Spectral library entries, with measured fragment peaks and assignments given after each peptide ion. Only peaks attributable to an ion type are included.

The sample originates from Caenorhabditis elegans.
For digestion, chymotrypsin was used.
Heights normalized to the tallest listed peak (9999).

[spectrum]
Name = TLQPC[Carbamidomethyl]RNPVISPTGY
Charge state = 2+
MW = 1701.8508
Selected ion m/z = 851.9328
ProductMz & Height & assignment \\
182.0811 & 5400 & y1 \\
187.1443 & 8354 & a2 \\
197.1290 & 619 & b2-H2O \\
215.1393 & 2632 & b2 \\
256.1289 & 807 & internal-PTG \\
268.1295 & 704 & internal-SPT-H2O \\
286.1398 & 1006 & internal-SPT \\
340.1512 & 1778 & y3 \\
343.1617 & 880 & internal-SPTG \\
343.1972 & 518 & b3 \\
397.2451 & 713 & internal-PVIS \\
419.1932 & 774 & y4-H2O \\
424.2528 & 518 & internal-NPVI \\
437.2039 & 6489 & y4 \\
524.2365 & 3657 & y5 \\
533.7783 & 546 & b9²⁺ \\
724.3549 & 1097 & internal-PC[Carbamidomethyl]RNPV \\
735.8632 & 911 & y13-H2O²⁺ \\
756.3830 & 2057 & b6 \\
842.4345 & 1426 & a7 \\
870.4245 & 2337 & b7 \\
1038.5529 & 4055 & a9 \\
1066.5485 & 4731 & b9 \\
1103.5923 & 770 & y10 \\
1151.6360 & 9999 & a10 \\
1179.6306 & 6464 & b10 \\
1238.6700 & 5659 & a11 \\
1248.6488 & 1871 & b11-H2O \\
1266.6646 & 5390 & b11 \\
1360.6699 & 9809 & y12 \\
Chance of being right: 0.95

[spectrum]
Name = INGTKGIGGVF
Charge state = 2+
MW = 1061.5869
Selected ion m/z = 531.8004
ProductMz & Height & assignment \\
120.0809 & 6581 & F immonium \\
143.1182 & 219 & internal-GI-CO \\
166.0865 & 9999 & y1 \\
171.1130 & 250 & internal-GI \\
186.1241 & 259 & internal-KG \\
200.1398 & 522 & a2 \\
211.1081 & 923 & b2-NH3 \\
212.1397 & 168 & internal-TK-H2O \\
214.1189 & 484 & internal-GGV \\
228.1347 & 1384 & b2 \\
230.1502 & 228 & internal-TK \\
255.1095 & 191 & internal-NGT-H2O \\
265.1552 & 606 & y2 \\
269.1616 & 296 & internal-GTK-H2O \\
273.1198 & 275 & internal-NGT \\
285.1564 & 737 & b3 \\
287.1730 & 243 & internal-GTK \\
299.2081 & 313 & internal-KGI \\
344.1935 & 355 & internal-GTKG \\
356.2299 & 1116 & internal-KGIG \\
368.1936 & 307 & b4-H2O \\
386.2039 & 346 & b4 \\
401.2157 & 258 & internal-NGTK \\
496.2892 & 430 & b5-H2O \\
514.2991 & 840 & b5 \\
543.3255 & 390 & a6 \\
549.3047 & 160 & y6 \\
553.3107 & 950 & b6-H2O \\
571.3212 & 2174 & b6 \\
656.4094 & 330 & a7 \\
677.3984 & 657 & y7 \\
684.4041 & 442 & b7 \\
778.4465 & 309 & y8 \\
780.4386 & 726 & b9-H2O \\
798.4482 & 2002 & b9 \\
817.4572 & 213 & y9-H2O \\
835.4685 & 1440 & y9 \\
869.5215 & 621 & a10 \\
879.5052 & 300 & b10-H2O \\
897.5173 & 561 & b10 \\
949.5112 & 1027 & y10 \\
Chance of being right: 0.99

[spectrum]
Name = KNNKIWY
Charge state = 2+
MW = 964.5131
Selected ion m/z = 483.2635
ProductMz & Height & assignment \\
101.1070 & 901 & a1 \\
136.0757 & 5266 & Y immonium \\
159.0918 & 9999 & W immonium \\
182.0812 & 6760 & y1 \\
226.1187 & 3117 & b2-NH3 \\
243.1454 & 2976 & b2 \\
340.1617 & 3641 & b3-NH3 \\
356.2288 & 1843 & internal-NKI \\
357.1881 & 3409 & b3 \\
368.1596 & 2763 & y2 \\
468.2565 & 2027 & b4-NH3 \\
470.2725 & 5423 & internal-NNKI \\
485.2833 & 3235 & b4 \\
570.3723 & 1412 & a5 \\
580.3569 & 5423 & b5-H2O \\
598.3677 & 2147 & b5 \\
756.4521 & 3095 & a6 \\
767.4206 & 922 & b6-NH3 \\
784.4445 & 1167 & b6 \\
Chance of being right: 0.99

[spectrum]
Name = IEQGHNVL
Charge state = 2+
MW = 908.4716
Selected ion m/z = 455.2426
ProductMz & Height & assignment \\
101.0711 & 908 & Q immonium \\
102.0551 & 945 & E immonium \\
110.0714 & 2978 & H immonium \\
132.1020 & 1583 & y1 \\
215.1391 & 9999 & a2 \\
231.1705 & 300 & y2 \\
243.1340 & 3747 & b2 \\
283.1404 & 425 & b5²⁺ \\
309.1306 & 2732 & internal-GHN \\
323.1462 & 2020 & internal-QGH \\
351.1775 & 904 & internal-HNV \\
408.1989 & 1701 & internal-GHNV \\
437.1888 & 2946 & internal-QGHN \\
452.1891 & 1550 & internal-EQGH \\
465.2453 & 637 & y4-NH3 \\
482.2722 & 1727 & y4 \\
539.2934 & 934 & y5 \\
565.2728 & 934 & b5 \\
667.3505 & 633 & y6 \\
679.3151 & 2949 & b6 \\
750.3883 & 961 & a7 \\
761.3570 & 748 & b7-NH3 \\
778.3820 & 1105 & b7 \\
796.3948 & 1021 & y7 \\
Chance of being right: 0.99